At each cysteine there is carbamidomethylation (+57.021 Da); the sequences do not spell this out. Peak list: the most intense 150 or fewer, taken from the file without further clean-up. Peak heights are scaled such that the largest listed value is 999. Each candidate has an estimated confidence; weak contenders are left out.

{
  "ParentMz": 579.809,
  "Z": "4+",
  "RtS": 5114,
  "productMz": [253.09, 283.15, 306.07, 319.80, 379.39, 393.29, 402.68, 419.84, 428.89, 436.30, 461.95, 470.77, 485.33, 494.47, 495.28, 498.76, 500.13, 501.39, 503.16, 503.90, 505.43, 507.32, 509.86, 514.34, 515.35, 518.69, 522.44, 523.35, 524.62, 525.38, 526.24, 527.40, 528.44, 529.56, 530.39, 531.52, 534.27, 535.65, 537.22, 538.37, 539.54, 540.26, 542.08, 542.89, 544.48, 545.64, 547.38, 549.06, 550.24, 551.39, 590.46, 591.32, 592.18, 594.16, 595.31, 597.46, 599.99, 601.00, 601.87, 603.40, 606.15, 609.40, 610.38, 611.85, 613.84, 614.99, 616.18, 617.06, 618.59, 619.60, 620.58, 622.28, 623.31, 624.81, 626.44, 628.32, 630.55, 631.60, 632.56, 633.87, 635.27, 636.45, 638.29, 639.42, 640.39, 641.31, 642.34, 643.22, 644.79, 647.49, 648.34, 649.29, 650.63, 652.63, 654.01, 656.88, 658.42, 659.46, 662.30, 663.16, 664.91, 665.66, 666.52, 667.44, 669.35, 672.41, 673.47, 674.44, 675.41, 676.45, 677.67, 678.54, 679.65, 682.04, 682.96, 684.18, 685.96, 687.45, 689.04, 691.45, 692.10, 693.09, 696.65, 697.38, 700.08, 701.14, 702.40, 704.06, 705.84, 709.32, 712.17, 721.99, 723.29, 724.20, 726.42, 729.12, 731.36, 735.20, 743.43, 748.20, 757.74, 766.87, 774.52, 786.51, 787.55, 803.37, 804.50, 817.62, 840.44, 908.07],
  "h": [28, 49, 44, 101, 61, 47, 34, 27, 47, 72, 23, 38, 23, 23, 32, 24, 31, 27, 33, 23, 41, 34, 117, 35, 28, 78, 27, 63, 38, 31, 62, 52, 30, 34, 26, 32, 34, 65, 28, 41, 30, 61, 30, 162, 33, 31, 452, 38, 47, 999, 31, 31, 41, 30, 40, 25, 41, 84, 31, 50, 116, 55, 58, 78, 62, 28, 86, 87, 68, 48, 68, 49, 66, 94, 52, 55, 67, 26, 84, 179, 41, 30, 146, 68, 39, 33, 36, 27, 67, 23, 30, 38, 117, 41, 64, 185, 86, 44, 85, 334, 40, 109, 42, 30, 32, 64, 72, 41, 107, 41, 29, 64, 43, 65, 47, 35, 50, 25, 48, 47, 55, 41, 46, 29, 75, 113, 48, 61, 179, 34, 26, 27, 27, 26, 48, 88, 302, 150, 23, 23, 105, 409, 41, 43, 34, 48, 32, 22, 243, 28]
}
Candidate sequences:
* DSKGIHFAMEFLHKNTKSLL (0.99)
PTMs: none | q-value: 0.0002 | Precursor neutral mass: 2315.207 Da
Assignments:
b6²⁺: 319.80
y10²⁺: 601.00
y15³⁺: 606.15
b11²⁺: 632.56
b6: 638.29
b6 isotope: 639.42
y6-NH3: 658.42
y6-NH3 isotope: 659.46
y17³⁺: 663.16
y11²⁺: 665.66
y6: 675.41
y6 isotope: 676.45
y12²⁺: 731.36
b13²⁺ or y13-H2O²⁺: 757.74
y13²⁺: 766.87
y14²⁺: 840.44

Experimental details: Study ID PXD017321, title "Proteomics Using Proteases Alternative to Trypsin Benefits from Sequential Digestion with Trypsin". The specimen is from Schizosaccharomyces pombe OY26. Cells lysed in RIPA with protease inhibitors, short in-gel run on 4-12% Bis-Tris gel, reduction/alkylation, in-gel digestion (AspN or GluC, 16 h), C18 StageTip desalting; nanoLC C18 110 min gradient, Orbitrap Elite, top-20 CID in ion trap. The sample: strain: oy26; material: whole cell lysate; extract: in-gel digest with AspN. Digest: Asp-N. How were the spectra acquired? On LTQ Orbitrap Elite, using CID. Low-resolution MS/MS; allow 0.5 m/z on fragment masses.